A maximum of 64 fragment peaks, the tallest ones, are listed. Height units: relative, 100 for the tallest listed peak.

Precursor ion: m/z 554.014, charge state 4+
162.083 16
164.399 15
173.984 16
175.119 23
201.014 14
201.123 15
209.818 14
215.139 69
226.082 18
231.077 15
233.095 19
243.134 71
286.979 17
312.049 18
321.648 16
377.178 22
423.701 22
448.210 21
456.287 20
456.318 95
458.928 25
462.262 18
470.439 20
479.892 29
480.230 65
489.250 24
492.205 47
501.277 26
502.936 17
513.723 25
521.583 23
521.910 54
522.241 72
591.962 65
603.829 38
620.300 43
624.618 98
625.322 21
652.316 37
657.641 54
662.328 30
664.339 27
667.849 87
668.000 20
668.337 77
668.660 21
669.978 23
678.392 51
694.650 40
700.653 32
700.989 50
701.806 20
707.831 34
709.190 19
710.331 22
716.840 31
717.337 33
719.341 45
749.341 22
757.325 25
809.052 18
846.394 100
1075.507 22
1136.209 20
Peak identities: 175.12 (y1 +R) | 377.18 (y3 +SD) | 492.21 (y4 +D) | 620.30 (y5 +K) | 749.34 (y6 +E) | 846.39 (y7 +P) | 423.70 (y7++) | 1075.51 (y9 +TQ) | 719.34 (y12++ +PHQ) | 479.89 (y12+++) | 624.62 (y15+++ +PRT[+79.9663]) | 657.64 (y16+++ +V) | 700.65 (y17+++ +E) | 243.13 (b2 +IE) | 710.33 (y12-H2O++) | 678.39 (b6-H3PO4) | 215.14 (a2) | 700.99 (y17+++ isotope)
First choice: IEVPRT[+79.9663]PHQTQPEKDSDR (confidence 0.90); IEVPRTPHQT[+79.9663]QPEKDSDR (confidence 0.05)
Modified residues: phosphorylation on T6; Chemical formula: C89H146N29O35P; Bond coverage: 11 of 17; Observed mass: 2212.027 Da; Residues the ladder does not order: P4-T6, P7-Q9, T10-Q11, S16-D17

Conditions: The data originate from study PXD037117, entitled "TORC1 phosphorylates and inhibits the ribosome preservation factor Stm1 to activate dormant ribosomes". Species in the dataset: Saccharomyces cerevisiae and Homo sapiens. The sample: extract: phosphopeptides (Fe(III)-IMAC enrichment). The mass spectrometer used for acquisition was Orbitrap Fusion Lumos.